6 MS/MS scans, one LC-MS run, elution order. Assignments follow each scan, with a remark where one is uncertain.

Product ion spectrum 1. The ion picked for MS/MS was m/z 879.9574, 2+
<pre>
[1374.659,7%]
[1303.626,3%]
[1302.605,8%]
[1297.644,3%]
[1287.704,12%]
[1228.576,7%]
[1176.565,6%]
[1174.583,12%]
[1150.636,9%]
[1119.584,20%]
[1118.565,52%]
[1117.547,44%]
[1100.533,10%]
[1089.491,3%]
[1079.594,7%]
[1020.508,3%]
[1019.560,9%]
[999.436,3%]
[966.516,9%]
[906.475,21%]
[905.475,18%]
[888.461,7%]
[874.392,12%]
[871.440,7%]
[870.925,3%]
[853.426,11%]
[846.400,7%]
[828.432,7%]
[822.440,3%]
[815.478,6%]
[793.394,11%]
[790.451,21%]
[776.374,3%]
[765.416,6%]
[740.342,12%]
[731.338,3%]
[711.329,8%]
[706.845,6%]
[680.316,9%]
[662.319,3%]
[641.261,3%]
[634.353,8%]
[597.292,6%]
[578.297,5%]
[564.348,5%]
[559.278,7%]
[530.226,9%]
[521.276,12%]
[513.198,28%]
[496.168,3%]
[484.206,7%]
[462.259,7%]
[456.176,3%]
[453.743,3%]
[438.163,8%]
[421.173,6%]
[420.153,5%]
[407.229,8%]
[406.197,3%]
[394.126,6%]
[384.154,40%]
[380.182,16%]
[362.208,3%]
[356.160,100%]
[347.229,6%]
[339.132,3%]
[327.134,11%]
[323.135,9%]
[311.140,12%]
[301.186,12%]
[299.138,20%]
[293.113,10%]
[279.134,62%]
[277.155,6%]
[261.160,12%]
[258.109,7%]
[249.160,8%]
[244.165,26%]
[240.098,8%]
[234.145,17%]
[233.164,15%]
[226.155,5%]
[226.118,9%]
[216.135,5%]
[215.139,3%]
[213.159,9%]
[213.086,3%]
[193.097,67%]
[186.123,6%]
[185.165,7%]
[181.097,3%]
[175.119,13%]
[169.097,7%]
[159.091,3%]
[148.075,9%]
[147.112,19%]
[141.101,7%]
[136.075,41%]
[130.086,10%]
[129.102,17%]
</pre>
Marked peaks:
m/z 147.112: y1 +K
m/z 234.145: y2 +S
m/z 347.229: y3 +L
m/z 462.259: y4 +D
m/z 740.342: y6 +YD
m/z 853.426: y7 +I
m/z 966.516: y8 +I
m/z 1079.594: y9 +L
m/z 1150.636: y10 +A
m/z 1287.704: y11 +H
m/z 765.416: y13(2+) +GK(cam)
m/z 822.440: y14(2+) +N
m/z 680.316: b6
m/z 793.394: b7 +L
m/z 906.475: b8 +I
m/z 453.743: b8(2+)
m/z 1019.560: b9 +I
m/z 1297.644: b11 +YD
m/z 706.845: b12(2+) +D
m/z 129.102: y1-H2O
m/z 130.086: y1-NH3
m/z 216.135: y2-H2O
m/z 559.278: y5-H2O
m/z 776.374: b7-NH3
m/z 888.461: b8-H2O
m/z 871.440: precursor-NH3(2+)
m/z 394.126: YDD internal
m/z 136.075: imm Y
Potential peptides:
1. DNGK(cam)HALIIYDDLSK: likely
Precursor neutral mass: 1757.900 Da

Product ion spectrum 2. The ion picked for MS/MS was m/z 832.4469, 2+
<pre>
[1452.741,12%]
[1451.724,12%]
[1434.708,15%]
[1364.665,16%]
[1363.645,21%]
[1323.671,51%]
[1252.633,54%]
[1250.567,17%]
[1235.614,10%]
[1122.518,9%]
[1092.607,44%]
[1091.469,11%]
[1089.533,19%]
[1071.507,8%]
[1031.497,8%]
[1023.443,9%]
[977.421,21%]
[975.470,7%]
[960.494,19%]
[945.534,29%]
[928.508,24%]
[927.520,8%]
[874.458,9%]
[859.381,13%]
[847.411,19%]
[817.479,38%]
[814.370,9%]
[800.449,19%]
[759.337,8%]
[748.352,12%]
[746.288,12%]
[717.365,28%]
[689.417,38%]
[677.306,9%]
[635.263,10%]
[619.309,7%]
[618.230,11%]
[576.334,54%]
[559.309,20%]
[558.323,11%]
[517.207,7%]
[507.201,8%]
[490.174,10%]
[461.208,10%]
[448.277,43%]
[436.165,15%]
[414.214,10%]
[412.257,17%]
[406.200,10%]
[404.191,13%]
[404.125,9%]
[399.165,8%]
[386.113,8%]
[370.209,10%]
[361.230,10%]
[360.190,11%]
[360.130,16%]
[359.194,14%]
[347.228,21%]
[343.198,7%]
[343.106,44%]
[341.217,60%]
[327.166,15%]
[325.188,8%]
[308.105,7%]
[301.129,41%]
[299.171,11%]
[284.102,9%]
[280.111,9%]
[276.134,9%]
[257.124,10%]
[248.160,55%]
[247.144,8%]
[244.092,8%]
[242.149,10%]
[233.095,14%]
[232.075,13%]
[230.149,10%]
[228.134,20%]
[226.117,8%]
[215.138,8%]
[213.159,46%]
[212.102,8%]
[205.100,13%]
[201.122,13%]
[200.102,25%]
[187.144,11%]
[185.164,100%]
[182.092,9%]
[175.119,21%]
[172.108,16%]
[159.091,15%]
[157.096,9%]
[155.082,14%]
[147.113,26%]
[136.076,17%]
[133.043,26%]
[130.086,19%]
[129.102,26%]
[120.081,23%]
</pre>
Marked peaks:
m/z 147.113: y1 +K
m/z 248.160: y2 +T
m/z 347.228: y3 +V
m/z 448.277: y4 +T
m/z 576.334: y5 +Q
m/z 689.417: y6 +I
m/z 817.479: y7 +Q
m/z 945.534: y8 +Q
m/z 1092.607: y9 +F
m/z 1252.633: y10 +C(cam)
m/z 1323.671: y11 +A
m/z 1451.724: y12 +Q
m/z 213.159: b2 +LV
m/z 341.217: b3 +Q
m/z 412.257: b4 +A
m/z 847.411: b7 +C(cam)FQ
m/z 975.470: b8 +Q
m/z 129.102: y1-H2O
m/z 130.086: y1-NH3
m/z 230.149: y2-H2O
m/z 558.323: y5-H2O
m/z 559.309: y5-NH3
m/z 800.449: y7-NH3
m/z 927.520: y8-H2O
m/z 928.508: y8-NH3
m/z 1235.614: y10-NH3
m/z 1434.708: y12-NH3
m/z 717.365: y12-H2O(2+)
m/z 185.164: a2
m/z 172.108: QA-CO internal
m/z 200.102: QA internal
m/z 201.122: TV internal
m/z 228.134: VQ internal
m/z 232.075: AC(cam) internal
m/z 242.149: QI internal
m/z 257.124: QQ internal
m/z 276.134: FQ internal
m/z 280.111: C(cam)F-CO internal
m/z 299.171: VQA internal
m/z 308.105: C(cam)F internal
m/z 325.188: IQT-H2O internal
m/z 343.198: IQT internal
m/z 360.130: QAC(cam) internal
m/z 370.209: QQI internal
m/z 404.191: FQQ internal
m/z 436.165: C(cam)FQ internal
m/z 507.201: QAC(cam)F internal
m/z 120.081: imm F
m/z 133.043: imm C(cam)
Potential peptides:
1. LVQAC(cam)FQQIQTVTK: confident
PTMs: carbamidomethylation on C5; Elemental formula: C73H122N20O22S; Cleavages seen: 12 of 13; Species: Mus musculus; Precursor neutral mass: 1662.879 Da

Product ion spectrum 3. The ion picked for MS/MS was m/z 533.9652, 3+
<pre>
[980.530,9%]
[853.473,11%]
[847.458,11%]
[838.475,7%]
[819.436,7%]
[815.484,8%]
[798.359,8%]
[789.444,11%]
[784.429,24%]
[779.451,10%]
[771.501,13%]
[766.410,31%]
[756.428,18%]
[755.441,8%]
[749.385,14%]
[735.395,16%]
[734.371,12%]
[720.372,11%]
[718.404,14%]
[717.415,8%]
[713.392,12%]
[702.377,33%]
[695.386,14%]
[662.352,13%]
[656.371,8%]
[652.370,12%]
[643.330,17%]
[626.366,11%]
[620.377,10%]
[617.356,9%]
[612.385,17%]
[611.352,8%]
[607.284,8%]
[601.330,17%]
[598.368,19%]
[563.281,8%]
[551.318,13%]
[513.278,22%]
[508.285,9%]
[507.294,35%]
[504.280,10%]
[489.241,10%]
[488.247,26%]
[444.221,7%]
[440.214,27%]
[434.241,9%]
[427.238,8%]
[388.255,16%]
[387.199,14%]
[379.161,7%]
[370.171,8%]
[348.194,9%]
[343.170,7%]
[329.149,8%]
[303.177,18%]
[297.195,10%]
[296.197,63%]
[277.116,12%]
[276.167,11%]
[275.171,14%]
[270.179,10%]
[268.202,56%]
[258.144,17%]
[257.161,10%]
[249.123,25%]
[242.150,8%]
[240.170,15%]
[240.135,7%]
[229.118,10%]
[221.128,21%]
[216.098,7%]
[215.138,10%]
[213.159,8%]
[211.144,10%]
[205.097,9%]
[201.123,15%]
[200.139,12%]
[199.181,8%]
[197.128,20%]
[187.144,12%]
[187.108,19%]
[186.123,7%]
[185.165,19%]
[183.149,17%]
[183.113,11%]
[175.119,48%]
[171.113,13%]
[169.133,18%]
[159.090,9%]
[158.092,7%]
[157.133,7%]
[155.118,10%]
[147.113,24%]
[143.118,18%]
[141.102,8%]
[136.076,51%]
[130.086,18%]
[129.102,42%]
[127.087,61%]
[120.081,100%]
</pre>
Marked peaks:
m/z 175.119: y1 +R
m/z 387.199: y3 +PD
m/z 488.247: y4 +T
m/z 601.330: y5 +I
m/z 702.377: y6 +T
m/z 343.170: b3 +RAD
m/z 513.278: b5 +IG
m/z 626.366: b6 +I
m/z 713.392: b7 +S
m/z 784.429: b8 +A
m/z 158.092: y1-NH3
m/z 370.171: y3-NH3
m/z 695.386: b7-H2O
m/z 348.194: b7-H2O(2+)
m/z 598.368: a6
Potential peptides:
1. RADIGISALTITPDR selected as M+1: confident
PTMs: none; Elemental formula: C68H119N21O23; Cleavages seen: 10 of 14; Species: Mus musculus; Precursor neutral mass: 1598.874 Da (M+1 peak)

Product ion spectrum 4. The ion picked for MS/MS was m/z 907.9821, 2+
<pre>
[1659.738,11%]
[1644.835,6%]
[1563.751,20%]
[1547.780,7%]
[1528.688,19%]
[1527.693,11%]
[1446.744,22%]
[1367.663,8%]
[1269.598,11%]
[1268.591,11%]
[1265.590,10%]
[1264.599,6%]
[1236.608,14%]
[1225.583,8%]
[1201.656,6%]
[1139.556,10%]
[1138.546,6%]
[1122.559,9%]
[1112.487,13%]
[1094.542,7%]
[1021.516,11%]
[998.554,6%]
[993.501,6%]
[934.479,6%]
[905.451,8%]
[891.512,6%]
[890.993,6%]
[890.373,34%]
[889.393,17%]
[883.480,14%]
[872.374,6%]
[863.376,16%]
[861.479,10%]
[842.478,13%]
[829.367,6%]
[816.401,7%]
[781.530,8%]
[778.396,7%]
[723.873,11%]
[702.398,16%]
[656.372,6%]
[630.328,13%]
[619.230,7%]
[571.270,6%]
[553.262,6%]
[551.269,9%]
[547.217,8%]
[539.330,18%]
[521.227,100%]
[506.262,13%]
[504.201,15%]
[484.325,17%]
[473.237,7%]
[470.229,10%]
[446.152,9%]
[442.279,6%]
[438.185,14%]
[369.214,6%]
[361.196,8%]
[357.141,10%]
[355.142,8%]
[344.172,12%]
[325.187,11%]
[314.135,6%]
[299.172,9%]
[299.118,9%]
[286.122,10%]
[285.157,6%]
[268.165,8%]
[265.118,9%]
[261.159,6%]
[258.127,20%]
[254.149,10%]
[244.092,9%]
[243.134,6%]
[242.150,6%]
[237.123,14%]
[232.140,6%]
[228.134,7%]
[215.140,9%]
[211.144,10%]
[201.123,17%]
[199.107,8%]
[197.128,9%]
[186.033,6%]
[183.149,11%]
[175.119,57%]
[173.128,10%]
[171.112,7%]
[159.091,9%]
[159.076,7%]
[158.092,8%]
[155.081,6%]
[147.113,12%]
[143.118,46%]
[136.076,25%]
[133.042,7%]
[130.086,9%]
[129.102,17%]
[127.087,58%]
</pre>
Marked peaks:
m/z 147.113: y1 +K
m/z 438.185: y3 +C(cam)M
m/z 551.269: y4 +I
m/z 778.396: y6 +QV
m/z 934.479: y8 +GV
m/z 1021.516: y9 +S
m/z 1122.559: y10 +T
m/z 1236.608: y11 +N
m/z 1446.744: y13 +PL
m/z 723.873: y13(2+)
m/z 1547.780: y14 +T
m/z 1644.835: y15 +P
m/z 171.112: b1 +(cam)-I
m/z 268.165: b2 +P
m/z 369.214: b3 +T
m/z 129.102: y1-H2O
m/z 130.086: y1-NH3
m/z 143.118: a1
m/z 133.042: imm C(cam)
Potential peptides:
1. (cam)-IPTPLNTSGVQVIC(cam)MK: probable
PTMs: carbamidomethylation on the N-terminus and carbamidomethylation on C14; Elemental formula: C78H135N21O24S2; Cleavages seen: 11 of 15; Species: Mus musculus; Precursor neutral mass: 1813.950 Da

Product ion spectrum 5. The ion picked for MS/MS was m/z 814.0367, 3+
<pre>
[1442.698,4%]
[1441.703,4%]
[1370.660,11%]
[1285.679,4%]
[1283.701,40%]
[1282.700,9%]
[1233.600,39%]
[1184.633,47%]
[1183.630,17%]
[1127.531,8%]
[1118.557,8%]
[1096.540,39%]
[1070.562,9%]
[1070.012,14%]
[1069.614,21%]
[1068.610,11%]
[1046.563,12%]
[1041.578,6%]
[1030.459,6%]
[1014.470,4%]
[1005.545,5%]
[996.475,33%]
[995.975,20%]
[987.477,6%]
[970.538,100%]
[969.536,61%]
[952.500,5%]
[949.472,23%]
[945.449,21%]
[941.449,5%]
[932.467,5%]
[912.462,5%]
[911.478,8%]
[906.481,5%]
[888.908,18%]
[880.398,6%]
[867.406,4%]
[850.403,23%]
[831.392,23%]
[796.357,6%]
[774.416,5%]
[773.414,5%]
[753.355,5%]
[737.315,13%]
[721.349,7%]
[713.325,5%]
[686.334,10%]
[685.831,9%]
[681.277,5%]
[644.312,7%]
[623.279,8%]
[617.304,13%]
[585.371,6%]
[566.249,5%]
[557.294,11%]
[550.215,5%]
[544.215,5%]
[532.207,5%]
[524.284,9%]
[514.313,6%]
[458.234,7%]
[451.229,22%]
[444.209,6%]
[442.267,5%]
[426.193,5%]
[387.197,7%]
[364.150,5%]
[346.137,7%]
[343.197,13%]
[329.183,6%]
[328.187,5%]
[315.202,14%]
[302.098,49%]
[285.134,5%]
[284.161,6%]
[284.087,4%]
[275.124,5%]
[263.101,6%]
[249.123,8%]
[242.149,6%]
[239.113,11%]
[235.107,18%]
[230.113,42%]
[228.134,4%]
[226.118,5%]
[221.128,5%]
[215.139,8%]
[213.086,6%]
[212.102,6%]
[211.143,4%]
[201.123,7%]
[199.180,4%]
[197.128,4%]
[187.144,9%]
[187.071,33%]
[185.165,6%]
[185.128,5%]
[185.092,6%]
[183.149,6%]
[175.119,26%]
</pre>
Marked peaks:
m/z 175.119: y1 +R
m/z 451.229: y3 +FE
m/z 226.118: y3(2+)
m/z 623.279: y5 +GD
m/z 737.315: y6 +N
m/z 850.403: y7 +L
m/z 949.472: y8 +V
m/z 1096.540: y9 +F
m/z 1233.600: y10 +H
m/z 617.304: y10(2+)
m/z 1370.660: y11 +H
m/z 685.831: y11(2+)
m/z 1441.703: y12 +A
m/z 721.349: y12(2+)
m/z 831.392: y14(2+) +GY
m/z 888.908: y15(2+) +D
m/z 945.449: y16(2+) +L
m/z 995.975: y17(2+) +T
m/z 187.071: b2 +DA
m/z 302.098: b3 +N(deam)
m/z 550.215: b5 +FT
m/z 880.398: y15-NH3(2+)
m/z 284.087: b3-H2O
m/z 532.207: b5-H2O
m/z 346.137: N(deam)FT-H2O internal
m/z 364.150: N(deam)FT internal
m/z 686.334: y11(2+) M+1
m/z 996.475: y17(2+) M+1
m/z 1442.698: y12 M+1
Potential peptides:
1. DAN(deam)FTLDGYAHHFVLNGDFER selected as M+1: probable
PTMs: deamidation on N3; Elemental formula: C110H151N29O35; Cleavages seen: 16 of 20; Species: Mus musculus; Precursor neutral mass: 2439.088 Da (M+1 peak)

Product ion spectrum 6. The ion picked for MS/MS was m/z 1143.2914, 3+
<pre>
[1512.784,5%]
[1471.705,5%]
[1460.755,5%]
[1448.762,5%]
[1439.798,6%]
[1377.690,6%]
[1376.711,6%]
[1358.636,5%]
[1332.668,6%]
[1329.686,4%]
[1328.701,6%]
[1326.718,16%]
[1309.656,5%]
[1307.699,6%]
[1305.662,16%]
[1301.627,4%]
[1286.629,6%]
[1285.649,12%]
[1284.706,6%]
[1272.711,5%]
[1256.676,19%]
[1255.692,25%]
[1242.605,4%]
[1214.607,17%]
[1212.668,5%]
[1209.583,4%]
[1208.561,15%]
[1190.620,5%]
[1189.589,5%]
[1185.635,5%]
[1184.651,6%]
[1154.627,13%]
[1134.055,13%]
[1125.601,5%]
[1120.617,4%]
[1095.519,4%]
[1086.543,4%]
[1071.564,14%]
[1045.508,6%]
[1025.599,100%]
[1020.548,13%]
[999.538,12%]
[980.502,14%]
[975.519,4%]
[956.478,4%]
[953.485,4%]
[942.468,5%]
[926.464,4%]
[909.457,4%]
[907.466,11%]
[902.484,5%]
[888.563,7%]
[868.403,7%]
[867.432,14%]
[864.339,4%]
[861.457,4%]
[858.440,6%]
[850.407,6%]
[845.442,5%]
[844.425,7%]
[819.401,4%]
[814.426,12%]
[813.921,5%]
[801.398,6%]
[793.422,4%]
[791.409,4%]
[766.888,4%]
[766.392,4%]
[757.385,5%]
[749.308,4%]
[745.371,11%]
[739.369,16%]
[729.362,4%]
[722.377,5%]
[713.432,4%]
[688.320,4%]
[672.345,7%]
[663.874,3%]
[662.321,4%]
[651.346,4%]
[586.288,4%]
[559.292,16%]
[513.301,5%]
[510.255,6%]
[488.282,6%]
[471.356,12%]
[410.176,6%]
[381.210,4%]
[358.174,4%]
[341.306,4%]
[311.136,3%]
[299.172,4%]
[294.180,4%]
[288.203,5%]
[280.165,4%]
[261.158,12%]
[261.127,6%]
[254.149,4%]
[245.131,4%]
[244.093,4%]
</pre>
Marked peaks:
m/z 288.203: y2 +LR
m/z 1025.599: y9
m/z 513.301: y9(2+)
m/z 1154.627: y10 +E
m/z 1255.692: y11 +T
m/z 1326.718: y12 +A
m/z 663.874: y12(2+)
m/z 1439.798: y13 +L
m/z 299.172: b3 +AVQ
m/z 559.292: b5 +M(ox)L
m/z 745.371: b6 +W
m/z 844.425: b7 +V
m/z 1071.564: b9 +NL
m/z 1184.651: b10 +I
m/z 713.432: y6-NH3
Potential peptides:
1. AVQM(ox)LWVNLIMDTLASLALATEPPTESLLLR selected as M+2: probable
PTMs: oxidation on M4; Elemental formula: C154H257N37O46S2; Cleavages seen: 12 of 30; Species: Mus musculus; Precursor neutral mass: 3426.852 Da (M+2 peak)

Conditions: Organism of origin: Mus musculus. Sample conditions: genotype: wild type. The enzyme used for digestion was trypsin. Instrument: Q Exactive Plus; fragmentation: HCD.